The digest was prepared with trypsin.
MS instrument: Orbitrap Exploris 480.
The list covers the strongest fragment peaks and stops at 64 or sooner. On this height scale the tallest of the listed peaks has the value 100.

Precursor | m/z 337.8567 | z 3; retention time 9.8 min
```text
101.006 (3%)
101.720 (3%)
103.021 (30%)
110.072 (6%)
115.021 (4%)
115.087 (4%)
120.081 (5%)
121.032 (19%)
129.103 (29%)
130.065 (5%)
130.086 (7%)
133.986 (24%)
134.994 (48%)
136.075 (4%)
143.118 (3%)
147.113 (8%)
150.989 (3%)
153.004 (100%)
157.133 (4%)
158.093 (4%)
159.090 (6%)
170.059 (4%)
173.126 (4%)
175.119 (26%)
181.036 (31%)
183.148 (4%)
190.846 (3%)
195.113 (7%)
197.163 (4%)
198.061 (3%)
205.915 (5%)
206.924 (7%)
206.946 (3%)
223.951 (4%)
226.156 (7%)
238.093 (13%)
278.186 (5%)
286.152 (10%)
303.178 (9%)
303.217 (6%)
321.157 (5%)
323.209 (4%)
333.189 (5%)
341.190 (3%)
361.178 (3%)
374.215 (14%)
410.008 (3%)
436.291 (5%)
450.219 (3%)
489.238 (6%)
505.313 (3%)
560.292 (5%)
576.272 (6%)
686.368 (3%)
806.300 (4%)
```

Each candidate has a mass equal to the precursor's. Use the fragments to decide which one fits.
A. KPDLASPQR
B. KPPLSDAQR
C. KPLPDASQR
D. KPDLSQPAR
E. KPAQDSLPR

B, KPPLSDAQR. How many b and y ions match? 3 for A, 8 for B, 5 for C, 2 for D and 2 for E.

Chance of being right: 99%
Peak assignments: {"y1": 175.12, "y3": 374.22, "y2-NH3": 286.15, "y2": 303.18, "b2": 226.16, "y4": 489.24, "y5": 576.27, "b4": 436.29, "y1-NH3": 158.09, "b3": 323.21, "b5-H2O": 505.31}